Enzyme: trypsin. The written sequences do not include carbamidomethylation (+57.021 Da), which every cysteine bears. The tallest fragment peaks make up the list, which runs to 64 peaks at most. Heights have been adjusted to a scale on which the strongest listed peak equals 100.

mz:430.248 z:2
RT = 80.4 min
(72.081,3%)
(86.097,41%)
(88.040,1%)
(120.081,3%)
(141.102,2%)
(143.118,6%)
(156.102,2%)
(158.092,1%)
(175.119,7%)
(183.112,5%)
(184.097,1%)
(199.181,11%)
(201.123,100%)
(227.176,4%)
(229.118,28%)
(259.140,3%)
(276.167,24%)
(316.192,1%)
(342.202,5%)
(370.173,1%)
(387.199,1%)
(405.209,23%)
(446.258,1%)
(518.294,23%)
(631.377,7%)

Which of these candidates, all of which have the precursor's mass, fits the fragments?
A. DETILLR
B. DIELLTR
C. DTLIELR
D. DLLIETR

Best fit: D
How many b and y ions match? 1 for A, 5 for B, 1 for C and 8 for D.

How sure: confident, 99%
Peaks accounted for: L/I immonium (86.097) | a1 (88.040) | y1-NH3 (158.092) | y1 (175.119) | int. LL-CO (199.181) | a2 (201.123) | int. LL (227.176) | b2 (229.118) | y2-NH3 (259.140) | y2 (276.167) | y5 2+ (316.192) | b3 (342.202) | y3-H2O (387.199) | y3 (405.209) | y4 (518.294) | y5 (631.377)